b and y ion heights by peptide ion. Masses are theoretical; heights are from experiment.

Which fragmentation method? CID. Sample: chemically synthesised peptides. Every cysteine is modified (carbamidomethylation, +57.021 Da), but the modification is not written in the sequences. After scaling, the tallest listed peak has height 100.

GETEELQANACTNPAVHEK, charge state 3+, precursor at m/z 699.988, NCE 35
276.155 1 y2+
288.119 6 b3+
340.690 3 y6++
397.711 1 y7++
413.214 5 y3+
417.162 5 b4+
448.235 2 y8++
512.283 3 y4+
528.251 17 y9++
546.204 9 b5+
563.769 4 y10++
583.320 3 y5+
620.791 26 y11++
656.309 53 y12++
659.288 15 b6+
680.373 10 y6+
720.338 65 y13++
776.880 92 y14++
787.347 7 b7+
794.416 2 y7+
841.402 96 y15++
858.384 6 b8+
895.463 4 y8+
905.923 56 y16++
956.447 100 y17++
972.427 1 b9+
976.426 1 b18++
1043.464 1 b10+
1055.494 2 y9+
1126.531 1 y10+
1203.495 1 b11+
1240.574 1 y11+
1304.542 1 b12+
1311.611 1 y12+
1418.585 1 b13+

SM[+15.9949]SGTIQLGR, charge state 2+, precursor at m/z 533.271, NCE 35
175.119 2 y1+
232.140 15 y2+
235.075 25 b2+
322.107 7 b3+
344.211 1 y6++
345.224 20 y3+
372.722 1 y7++
379.128 2 b4+
416.238 3 y8++
473.283 32 y4+
480.176 8 b5+
586.367 20 y5+
593.260 7 b6+
687.415 12 y6+
721.319 8 b7+
744.436 24 y7+
831.468 100 y8+
834.403 12 b8+
891.424 2 b9+

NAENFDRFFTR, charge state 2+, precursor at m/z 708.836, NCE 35
276.167 5 y2+
315.130 7 b3+
363.706 59 y5++
421.219 2 y6++
423.235 10 y3+
424.188 2 b7++
429.173 4 b4+
494.754 5 y7++
497.723 1 b8++
551.775 100 y8++
570.303 34 y4+
571.257 8 b9++
576.241 7 b5+
616.296 11 y9++
621.781 3 b10++
651.815 7 y10++
691.268 64 b6+
726.405 54 y5+
841.432 2 y6+
847.369 12 b7+
988.500 1 y7+
994.438 7 b8+
1102.543 1 y8+
1141.506 12 b9+
1231.585 1 y9+
1242.554 15 b10+

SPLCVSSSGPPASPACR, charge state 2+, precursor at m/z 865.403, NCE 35
298.176 3 b3+
335.150 4 y2+
406.187 2 y3+
428.211 1 y8++
456.721 1 y9++
458.207 9 b4+
500.237 1 y10++
503.239 66 y4+
543.753 1 y11++
557.275 22 b5+
587.269 1 y12++
590.271 51 y5+
644.307 9 b6+
661.309 5 y6+
716.819 8 y14++
731.339 6 b7+
758.361 14 y7+
773.361 7 y15++
818.371 13 b8+
855.414 100 y8+
875.393 7 b9+
912.436 84 y9+
972.445 3 b10+
999.468 40 y10+
1069.498 2 b11+
1086.500 34 y11+
1140.535 25 b12+
1173.532 75 y12+
1227.567 29 b13+
1272.600 21 y13+
1324.620 1 b14+
1395.657 3 b15+
1432.631 9 y14+
1545.715 2 y15+
1555.688 5 b16+

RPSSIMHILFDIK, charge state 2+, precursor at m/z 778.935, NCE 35
254.161 1 b2+
260.197 7 y2+
341.193 1 b3+
375.224 4 y3+
405.208 16 b7++
428.225 1 b4+
443.263 1 y7++
461.750 22 b8++
518.292 18 b9++
522.292 7 y4+
541.309 3 b5+
565.326 1 y9++
591.826 10 b10++
635.376 12 y5+
649.340 100 b11++
652.358 1 y11++
672.350 11 b6+
700.884 5 y12++
705.882 17 b12++
748.460 6 y6+
809.409 14 b7+
885.519 4 y7+
922.493 18 b8+
1016.560 2 y8+
1035.577 28 b9+
1129.644 1 y9+
1182.645 11 b10+
1216.676 1 y10+
1297.672 36 b11+
1303.708 2 y11+
1400.761 4 y12+
1410.756 4 b12+

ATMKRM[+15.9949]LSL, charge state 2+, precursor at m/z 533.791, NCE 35
173.092 14 b2+
219.134 16 y2+
294.668 1 b5++
304.133 2 b3+
318.181 1 y5++
332.218 4 y3+
368.186 8 b6++
382.228 35 y6++
424.728 48 b7++
432.228 4 b4+
447.749 91 y7++
468.244 100 b8++
479.253 15 y4+
498.272 48 y8++
588.329 12 b5+
635.354 43 y5+
735.364 8 b6+
763.449 46 y6+
848.448 11 b7+
894.490 24 y7+
935.480 2 b8+
995.538 1 y8+

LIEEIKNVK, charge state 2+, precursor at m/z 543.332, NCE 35
227.175 16 b2+
246.181 2 y2+
301.205 1 y5++
356.218 6 b3+
360.224 15 y3+
363.723 1 b6++
430.248 42 y7++
470.279 2 b8++
485.261 15 b4+
486.790 30 y8++
488.319 20 y4+
598.345 7 b5+
601.403 20 y5+
726.440 2 b6+
730.446 28 y6+
840.483 5 b7+
859.488 100 y7+
939.551 14 b8+
972.572 2 y8+